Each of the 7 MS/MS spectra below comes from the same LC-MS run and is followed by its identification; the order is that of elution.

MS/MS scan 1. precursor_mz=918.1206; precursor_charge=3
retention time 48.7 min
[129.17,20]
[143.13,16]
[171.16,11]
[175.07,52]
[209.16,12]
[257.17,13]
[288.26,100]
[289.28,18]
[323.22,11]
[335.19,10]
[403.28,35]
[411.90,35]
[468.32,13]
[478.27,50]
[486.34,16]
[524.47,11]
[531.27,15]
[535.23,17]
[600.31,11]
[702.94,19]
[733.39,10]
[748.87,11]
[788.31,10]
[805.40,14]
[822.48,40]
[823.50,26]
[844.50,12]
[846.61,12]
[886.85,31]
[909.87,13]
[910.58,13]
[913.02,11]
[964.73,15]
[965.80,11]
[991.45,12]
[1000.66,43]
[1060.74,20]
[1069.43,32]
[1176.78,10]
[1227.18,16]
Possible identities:
1. GLMTTIHAYTQDQNLQDGPHKDLR 90%
Peak identities:
143.13,a2
171.16,b2
175.07,y1
288.26,y2
335.19,y5++
403.28,y3 or b4
411.90,y7++
486.34,b5-H2O
531.27,y4
788.31,b14++
805.40,y7-NH3
822.48,y7
823.50,y7 iso1
844.50,b15++
964.73,y16++

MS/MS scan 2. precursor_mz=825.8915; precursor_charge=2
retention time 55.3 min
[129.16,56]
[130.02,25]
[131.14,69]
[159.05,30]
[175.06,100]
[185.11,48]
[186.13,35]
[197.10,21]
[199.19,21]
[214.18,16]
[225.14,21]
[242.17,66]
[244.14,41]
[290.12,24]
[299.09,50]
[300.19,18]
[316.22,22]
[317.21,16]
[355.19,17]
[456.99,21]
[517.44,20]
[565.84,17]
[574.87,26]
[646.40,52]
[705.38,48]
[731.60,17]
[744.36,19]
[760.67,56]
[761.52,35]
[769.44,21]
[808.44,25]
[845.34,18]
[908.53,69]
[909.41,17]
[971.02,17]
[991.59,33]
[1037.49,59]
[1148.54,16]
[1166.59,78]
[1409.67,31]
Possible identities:
1. LQGWEEFDEKVDR 99%
Peak identities:
159.05,imm W
175.06,y1
214.18,a2
225.14,b2-NH3
242.17,b2
290.12,y2
299.09,b3
517.44,y4
574.87,y9-H2O++
646.40,y5
705.38,y11++
744.36,y6-NH3
769.44,y12++
908.53,y7
909.41,y7 iso1
1037.49,y8
1148.54,y9-H2O
1166.59,y9
1409.67,y11

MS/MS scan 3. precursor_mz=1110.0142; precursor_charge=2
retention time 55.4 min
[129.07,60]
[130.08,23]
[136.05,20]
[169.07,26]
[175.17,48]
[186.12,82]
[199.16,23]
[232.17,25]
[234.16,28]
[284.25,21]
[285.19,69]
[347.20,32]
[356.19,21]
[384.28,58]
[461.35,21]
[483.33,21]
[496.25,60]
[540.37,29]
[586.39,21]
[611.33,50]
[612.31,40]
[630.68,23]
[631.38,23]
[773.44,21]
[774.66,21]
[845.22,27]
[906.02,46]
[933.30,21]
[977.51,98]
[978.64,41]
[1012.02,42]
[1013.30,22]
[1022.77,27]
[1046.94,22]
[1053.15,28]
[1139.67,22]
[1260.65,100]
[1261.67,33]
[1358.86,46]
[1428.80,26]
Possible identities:
1. STGDGSAGASPAPADGPLVDTYGR 90%
Peak identities:
136.05,imm Y
175.17,y1
232.17,y2
496.25,y4
611.33,y5
773.44,b10-H2O
977.51,y9
978.64,y9 iso1
1260.65,y12
1261.67,y12 iso1
1428.80,y14

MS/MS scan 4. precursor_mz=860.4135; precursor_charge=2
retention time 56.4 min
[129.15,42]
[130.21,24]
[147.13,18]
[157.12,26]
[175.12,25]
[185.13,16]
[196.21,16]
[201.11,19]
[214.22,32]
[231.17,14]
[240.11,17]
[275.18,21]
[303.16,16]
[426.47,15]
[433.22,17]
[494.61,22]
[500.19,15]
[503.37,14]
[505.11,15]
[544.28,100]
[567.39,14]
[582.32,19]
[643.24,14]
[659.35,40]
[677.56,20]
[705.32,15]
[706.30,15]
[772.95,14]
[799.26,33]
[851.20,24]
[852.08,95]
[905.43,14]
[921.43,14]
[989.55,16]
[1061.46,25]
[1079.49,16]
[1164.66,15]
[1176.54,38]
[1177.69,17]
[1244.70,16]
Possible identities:
1. RNWNVEFDDAGAIGR 90%
Peak identities:
129.15,a1
157.12,y1-H2O
175.12,y1
214.22,y2-H2O
544.28,y6
659.35,y7
799.26,b6
921.43,y9
1061.46,b8
1176.54,b9
1177.69,b9 iso1

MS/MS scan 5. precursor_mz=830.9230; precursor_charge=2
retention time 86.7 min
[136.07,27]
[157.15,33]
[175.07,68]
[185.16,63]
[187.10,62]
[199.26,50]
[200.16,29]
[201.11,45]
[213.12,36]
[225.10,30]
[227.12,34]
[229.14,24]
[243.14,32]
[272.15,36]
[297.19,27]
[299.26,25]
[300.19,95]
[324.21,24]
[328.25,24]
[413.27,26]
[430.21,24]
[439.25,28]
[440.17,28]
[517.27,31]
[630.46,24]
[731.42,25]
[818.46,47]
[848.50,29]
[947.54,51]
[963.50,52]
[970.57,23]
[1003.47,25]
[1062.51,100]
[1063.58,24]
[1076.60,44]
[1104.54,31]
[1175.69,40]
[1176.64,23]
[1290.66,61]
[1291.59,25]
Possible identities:
1. GELADLDESTLSAALR 99%
Peak identities:
157.15,y1-H2O
175.07,y1
187.10,b2
272.15,a3
300.19,b3
413.27,y4-NH3
430.21,y4
517.27,y5
630.46,y6
731.42,y7
818.46,y8
947.54,y9
1003.47,a10
1062.51,y10
1063.58,y10 iso1
1175.69,y11
1176.64,y11 iso1
1290.66,y12
1291.59,y12 iso1

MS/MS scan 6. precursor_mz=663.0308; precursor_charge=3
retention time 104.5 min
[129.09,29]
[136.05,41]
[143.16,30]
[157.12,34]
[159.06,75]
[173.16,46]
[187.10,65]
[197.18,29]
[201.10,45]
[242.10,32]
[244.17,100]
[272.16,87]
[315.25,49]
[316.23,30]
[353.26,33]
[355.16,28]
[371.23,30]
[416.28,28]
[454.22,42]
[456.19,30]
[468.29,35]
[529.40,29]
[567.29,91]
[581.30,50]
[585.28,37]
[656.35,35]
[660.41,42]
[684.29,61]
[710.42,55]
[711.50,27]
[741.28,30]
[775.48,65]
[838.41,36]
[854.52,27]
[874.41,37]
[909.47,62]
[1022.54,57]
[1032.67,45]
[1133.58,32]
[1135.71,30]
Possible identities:
1. VGDITVVAVTGTVDMLTAPK 99%
Peak identities:
129.09,a2 or y1-H2O
157.12,b2
244.17,y2 or a3
272.16,b3
315.25,y3
416.28,y4
468.29,b5-H2O
529.40,y5
567.29,y11++
585.28,b6
660.41,y6
684.29,b7
775.48,y7
854.52,b9
874.41,y8
1032.67,y10
1133.58,y11

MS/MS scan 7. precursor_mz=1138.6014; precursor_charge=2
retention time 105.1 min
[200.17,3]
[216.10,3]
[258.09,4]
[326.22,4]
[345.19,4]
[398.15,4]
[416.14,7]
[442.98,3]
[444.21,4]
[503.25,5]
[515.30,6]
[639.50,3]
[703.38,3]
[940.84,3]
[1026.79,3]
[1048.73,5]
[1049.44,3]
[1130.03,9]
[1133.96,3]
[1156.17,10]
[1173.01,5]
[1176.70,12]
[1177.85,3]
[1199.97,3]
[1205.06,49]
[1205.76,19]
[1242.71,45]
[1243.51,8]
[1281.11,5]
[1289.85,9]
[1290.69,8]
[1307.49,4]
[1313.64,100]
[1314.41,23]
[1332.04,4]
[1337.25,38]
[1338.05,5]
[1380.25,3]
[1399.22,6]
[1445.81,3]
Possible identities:
1. GGQLM(ox)AEQGVLPDVLYTSLLR 90%
Peak identities:
503.25,b5
703.38,b7
1176.70,y10
1177.85,y10 iso1
1289.85,y11
1290.69,y11 iso1
1445.81,y13

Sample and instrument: Sample from Mycolicibacterium smegmatis. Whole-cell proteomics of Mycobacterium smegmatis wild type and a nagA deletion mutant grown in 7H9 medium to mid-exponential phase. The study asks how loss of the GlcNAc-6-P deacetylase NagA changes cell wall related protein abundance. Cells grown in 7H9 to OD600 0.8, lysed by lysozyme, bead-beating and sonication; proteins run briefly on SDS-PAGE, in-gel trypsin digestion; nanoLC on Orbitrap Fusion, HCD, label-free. Conditions of this sample: material: whole cells; medium: Middlebrook 7H9; time: mid-exponential phase (OD600 0.8); genotype: wild type. Digestion: trypsin. Acquisition instrument: Orbitrap Fusion. MS2 resolution: low (0.5 m/z tolerance).